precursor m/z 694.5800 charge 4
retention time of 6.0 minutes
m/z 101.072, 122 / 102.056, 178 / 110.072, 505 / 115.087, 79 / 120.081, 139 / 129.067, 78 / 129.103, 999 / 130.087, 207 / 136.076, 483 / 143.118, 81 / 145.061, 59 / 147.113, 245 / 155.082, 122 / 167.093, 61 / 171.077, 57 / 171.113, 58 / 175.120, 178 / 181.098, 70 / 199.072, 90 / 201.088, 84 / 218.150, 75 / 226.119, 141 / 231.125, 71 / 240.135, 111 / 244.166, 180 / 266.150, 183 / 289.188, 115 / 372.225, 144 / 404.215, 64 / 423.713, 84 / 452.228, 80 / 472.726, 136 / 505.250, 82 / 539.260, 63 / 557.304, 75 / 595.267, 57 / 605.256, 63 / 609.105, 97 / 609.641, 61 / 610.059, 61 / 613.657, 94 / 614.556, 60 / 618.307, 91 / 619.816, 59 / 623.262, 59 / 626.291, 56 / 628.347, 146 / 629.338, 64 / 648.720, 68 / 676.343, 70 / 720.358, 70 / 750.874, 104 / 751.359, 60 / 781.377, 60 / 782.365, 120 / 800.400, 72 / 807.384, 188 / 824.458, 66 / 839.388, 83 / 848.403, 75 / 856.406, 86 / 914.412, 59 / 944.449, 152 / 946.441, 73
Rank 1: (+42.01)-M(+15.99)DKSAVGHEYVAEVEKHSSQTDAAK
Estimated probability: 0.90
Modified residues: acetylation on the N-terminus and oxidation on M1; Matched intensity: 47%; Source protein: Hematopoietic lineage cell-specific protein (HCLS1, P14317); Residues: 94-118
What each peak is:
147.113  y1
218.150  y2
289.188  y3
404.215  y4
720.358  y7
807.384  y8
944.449  y9
472.726  y9++
750.874  y14++
800.400  y15++
129.103  y1-H2O
130.087  y1-NH3
101.072  Q immonium
102.056  E immonium
110.072  H immonium
136.076  Y immonium

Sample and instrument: Source organism: Homo sapiens. The protease here was trypsin. Fragmentation: HCD.